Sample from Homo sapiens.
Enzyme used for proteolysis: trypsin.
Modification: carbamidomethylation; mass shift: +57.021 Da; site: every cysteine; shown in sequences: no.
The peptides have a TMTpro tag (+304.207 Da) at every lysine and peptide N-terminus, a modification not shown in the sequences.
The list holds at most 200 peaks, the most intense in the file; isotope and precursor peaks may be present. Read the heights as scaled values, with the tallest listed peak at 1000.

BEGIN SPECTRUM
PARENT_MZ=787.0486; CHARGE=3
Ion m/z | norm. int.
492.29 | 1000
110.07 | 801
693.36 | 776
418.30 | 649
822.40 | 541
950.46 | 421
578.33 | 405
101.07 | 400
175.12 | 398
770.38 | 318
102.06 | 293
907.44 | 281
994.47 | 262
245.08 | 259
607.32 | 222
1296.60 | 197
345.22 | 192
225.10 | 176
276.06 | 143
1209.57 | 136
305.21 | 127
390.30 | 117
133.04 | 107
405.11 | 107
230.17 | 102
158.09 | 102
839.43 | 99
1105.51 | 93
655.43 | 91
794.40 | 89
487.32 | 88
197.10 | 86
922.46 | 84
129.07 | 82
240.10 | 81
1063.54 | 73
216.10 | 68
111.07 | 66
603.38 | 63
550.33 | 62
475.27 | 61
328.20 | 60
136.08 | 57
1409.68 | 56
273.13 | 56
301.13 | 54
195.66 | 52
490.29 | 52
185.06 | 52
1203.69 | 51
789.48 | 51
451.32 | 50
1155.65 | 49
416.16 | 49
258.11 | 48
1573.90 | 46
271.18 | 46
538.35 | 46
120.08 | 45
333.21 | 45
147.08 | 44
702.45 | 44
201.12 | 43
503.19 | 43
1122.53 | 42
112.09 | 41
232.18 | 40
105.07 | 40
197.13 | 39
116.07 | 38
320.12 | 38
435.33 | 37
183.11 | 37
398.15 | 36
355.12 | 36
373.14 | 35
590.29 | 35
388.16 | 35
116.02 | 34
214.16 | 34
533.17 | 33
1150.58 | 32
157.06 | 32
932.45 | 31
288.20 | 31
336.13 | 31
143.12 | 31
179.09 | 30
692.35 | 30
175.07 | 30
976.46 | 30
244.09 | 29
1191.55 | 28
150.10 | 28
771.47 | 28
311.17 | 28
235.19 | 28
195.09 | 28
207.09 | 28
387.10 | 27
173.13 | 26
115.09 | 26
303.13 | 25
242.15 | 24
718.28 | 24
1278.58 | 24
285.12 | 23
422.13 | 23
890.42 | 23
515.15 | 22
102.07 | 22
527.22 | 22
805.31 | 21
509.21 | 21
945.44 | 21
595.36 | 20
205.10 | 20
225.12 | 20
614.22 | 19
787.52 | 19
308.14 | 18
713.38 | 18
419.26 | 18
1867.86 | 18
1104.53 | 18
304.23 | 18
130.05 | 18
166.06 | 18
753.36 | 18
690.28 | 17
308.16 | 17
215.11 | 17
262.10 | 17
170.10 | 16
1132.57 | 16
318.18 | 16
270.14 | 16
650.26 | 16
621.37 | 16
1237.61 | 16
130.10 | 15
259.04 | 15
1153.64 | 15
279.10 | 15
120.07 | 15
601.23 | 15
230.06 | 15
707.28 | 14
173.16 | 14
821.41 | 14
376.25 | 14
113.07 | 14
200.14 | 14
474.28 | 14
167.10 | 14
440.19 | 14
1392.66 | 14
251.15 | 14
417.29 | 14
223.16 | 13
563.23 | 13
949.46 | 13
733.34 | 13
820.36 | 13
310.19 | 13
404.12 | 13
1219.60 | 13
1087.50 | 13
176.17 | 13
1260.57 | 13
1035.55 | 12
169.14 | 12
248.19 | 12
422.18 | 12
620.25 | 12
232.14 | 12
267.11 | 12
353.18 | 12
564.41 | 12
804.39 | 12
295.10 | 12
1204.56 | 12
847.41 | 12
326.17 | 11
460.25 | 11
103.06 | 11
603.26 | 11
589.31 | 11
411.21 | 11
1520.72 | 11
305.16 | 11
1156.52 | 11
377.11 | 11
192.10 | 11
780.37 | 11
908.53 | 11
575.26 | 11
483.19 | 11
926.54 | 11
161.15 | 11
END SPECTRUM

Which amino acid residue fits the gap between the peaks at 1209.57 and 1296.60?
The residue mass of serine (S) is 87.03, which matches the gap of 87.03.

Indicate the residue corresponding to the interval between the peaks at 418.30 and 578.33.
The step is 160.03; cysteine (C) with carbamidomethylation has residue mass 160.03 and matches it.

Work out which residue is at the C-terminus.
Arginine, i.e. R.

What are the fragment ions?
175.12 = y1 +R; 288.20 = y2 +L; 345.22 = y3 +G; 492.29 = y4 +F; 607.32 = y5 +D; 770.38 = y6 +Y; 907.44 = y7 +H; 994.47 = y8 +S; 1122.53 = y9 +Q; 1209.57 = y10 +S; 1296.60 = y11 +S; 1409.68 = y12 +L; 418.30 = b1 +L; 578.33 = b2 +C; 693.36 = b3 +D; 822.40 = b4 +E; 950.46 = b5 +Q; 1063.54 = b6 +L; 1150.58 = b7 +S; 1237.61 = b8 +S; 1867.86 = b13; 158.09 = y1-17; 271.18 = y2-17; 328.20 = y3-17; 474.28 = y4-18; 475.27 = y4-17; 589.31 = y5-18; 590.29 = y5-17; 753.36 = y6-17; 890.42 = y7-17; 976.46 = y8-18; 1104.53 = y9-18; 1105.51 = y9-17; 1191.55 = y10-18; 1278.58 = y11-18; 1392.66 = y12-17; 1520.72 = y13-17; 804.39 = b4-18; 932.45 = b5-18; 1132.57 = b7-18; 1219.60 = b8-18; 390.30 = a1; 550.33 = a2; 794.40 = a4; 922.46 = a5; 1035.55 = a6; 147.08 = internal-SS-28; 157.06 = internal-SS-18; 173.13 = internal-LS-28; 175.07 = internal-SS; 183.11 = internal-LS-18; 197.10 = internal-SH-28; 201.12 = internal-LS; 205.10 = internal-FG; 207.09 = internal-SH-18; 214.16 = internal-QL-28; 216.10 = internal-SQ; 225.10 = internal-SH; 240.10 = internal-EQ-18; 242.15 = internal-QL; 245.08 = internal-DE; 258.11 = internal-EQ; 273.13 = internal-HY-28; 276.06 = internal-CD; 279.10 = internal-YD; 285.12 = internal-SSQ-18; 301.13 = internal-HY; 303.13 = internal-SSQ; 318.18 = internal-FGL; 320.12 = internal-DFG; 355.12 = internal-DEQ-18; 373.14 = internal-DEQ; 387.10 = internal-CDE-18; 388.16 = internal-SHY; 405.11 = internal-CDE; 416.16 = internal-HYD; 440.19 = internal-SQSH; 483.19 = internal-YDFG; 503.19 = internal-SHYD; 533.17 = internal-CDEQ; 563.23 = internal-HYDF; 101.07 = immonium Q; 102.06 = immonium E; 110.07 = immonium H; 112.09 = immonium R-17; 120.08 = immonium F; 133.04 = immonium C(cam); 136.08 = immonium Y; 305.21 = cleaved tag; 102.07 = immonium Q+i; 103.06 = immonium E+i; 111.07 = immonium H+i

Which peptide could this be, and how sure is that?
LCDEQLSSQSHYDFGLR
Confidence: 99%
Other contenders: nothing close

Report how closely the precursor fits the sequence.
Theoretical m/z = 787.0484, thus error = +0.2 ppm.

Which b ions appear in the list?
b1, b2, b3, b4, b5, b6, b7, b8 and b13.

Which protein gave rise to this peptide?
Cytoplasmic dynein 1 heavy chain 1 (DYNC1H1, Q14204), residues 2075 to 2091.

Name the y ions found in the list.
y1, y2, y3, y4, y5, y6, y7, y8, y9, y10, y11 and y12.